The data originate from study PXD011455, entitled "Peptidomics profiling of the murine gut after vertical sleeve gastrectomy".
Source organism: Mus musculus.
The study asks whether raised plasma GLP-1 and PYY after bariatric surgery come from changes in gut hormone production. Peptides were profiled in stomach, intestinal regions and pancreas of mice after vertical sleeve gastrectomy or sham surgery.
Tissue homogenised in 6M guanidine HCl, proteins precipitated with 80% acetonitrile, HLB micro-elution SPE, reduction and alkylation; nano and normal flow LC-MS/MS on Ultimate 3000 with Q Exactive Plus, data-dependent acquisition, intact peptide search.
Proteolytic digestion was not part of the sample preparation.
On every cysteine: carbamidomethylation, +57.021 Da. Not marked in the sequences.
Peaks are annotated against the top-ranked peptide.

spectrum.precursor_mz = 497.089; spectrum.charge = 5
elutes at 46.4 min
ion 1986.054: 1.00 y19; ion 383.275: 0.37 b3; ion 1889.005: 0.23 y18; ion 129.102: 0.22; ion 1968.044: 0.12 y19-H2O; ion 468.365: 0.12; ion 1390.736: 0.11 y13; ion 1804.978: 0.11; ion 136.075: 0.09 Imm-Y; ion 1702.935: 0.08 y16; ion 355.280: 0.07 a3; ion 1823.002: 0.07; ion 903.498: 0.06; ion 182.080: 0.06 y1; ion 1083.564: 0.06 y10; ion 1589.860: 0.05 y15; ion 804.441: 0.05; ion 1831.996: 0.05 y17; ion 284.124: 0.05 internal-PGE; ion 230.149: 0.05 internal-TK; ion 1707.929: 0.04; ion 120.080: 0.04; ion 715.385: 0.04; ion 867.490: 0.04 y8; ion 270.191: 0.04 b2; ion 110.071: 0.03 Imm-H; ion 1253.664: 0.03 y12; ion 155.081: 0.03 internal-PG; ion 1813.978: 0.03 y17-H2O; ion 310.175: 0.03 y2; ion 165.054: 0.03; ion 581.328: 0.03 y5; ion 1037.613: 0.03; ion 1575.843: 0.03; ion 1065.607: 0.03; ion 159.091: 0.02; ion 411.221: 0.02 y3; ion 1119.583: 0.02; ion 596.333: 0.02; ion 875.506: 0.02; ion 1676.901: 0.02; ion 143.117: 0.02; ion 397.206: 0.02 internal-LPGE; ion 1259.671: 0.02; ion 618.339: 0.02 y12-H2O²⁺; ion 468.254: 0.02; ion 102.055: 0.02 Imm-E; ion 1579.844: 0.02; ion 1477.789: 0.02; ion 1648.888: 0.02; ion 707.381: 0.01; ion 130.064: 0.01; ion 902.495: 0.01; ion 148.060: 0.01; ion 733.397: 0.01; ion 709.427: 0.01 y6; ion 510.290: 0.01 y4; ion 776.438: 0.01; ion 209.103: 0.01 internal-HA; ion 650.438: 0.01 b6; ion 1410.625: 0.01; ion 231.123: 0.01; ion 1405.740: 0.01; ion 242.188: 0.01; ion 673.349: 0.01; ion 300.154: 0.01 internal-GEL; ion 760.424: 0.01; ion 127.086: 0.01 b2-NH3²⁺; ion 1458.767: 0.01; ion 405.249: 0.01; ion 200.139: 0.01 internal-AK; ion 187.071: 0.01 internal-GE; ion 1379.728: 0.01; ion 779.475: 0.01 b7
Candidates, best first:
  RLLLPGELAKHAVSEGTKAVTKY, firm
Modifications: none
Formula: C112H189N31O32
Monoisotopic mass: 2480.4115 Da
Explained intensity: 69%
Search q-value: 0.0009